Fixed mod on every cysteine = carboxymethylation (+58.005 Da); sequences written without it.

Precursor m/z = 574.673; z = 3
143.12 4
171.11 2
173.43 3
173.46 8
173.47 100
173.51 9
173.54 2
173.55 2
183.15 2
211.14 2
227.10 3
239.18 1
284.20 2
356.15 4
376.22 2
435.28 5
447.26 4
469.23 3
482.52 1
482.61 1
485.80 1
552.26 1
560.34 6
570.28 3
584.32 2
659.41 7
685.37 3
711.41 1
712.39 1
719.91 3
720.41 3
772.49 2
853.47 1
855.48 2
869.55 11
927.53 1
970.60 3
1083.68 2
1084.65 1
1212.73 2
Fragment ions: 869.55 -> y8, 659.41 -> y6, 560.34 -> y5, 435.28 -> y8++, 447.26 -> y4, 356.15 -> internal-PEE, 143.12 -> a2, 720.41 -> y13++ M+1, 469.23 -> internal-LPEE, 719.91 -> y13++, 570.28 -> internal-PEELT, 970.60 -> y9, 284.20 -> b3, 376.22 -> y3, 772.49 -> y7, 1212.73 -> y11, 171.11 -> b2, 1083.68 -> y10, 853.47 -> b8, 485.80 -> y9++
Putative peptide: GLLPEELTPLVLATQK (very strong, 99%)
Molecular formula: C79H136N18O24; Theoretical neutral mass: 1720.9975 Da; Backbone bonds with an ion: 11 of 15; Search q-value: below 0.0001

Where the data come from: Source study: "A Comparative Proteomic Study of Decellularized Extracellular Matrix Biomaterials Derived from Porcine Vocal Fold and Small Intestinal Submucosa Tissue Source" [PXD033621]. In terms of species, the sample is from Sus scrofa. The proteins were cleaved with trypsin. Recorded on Orbitrap Fusion.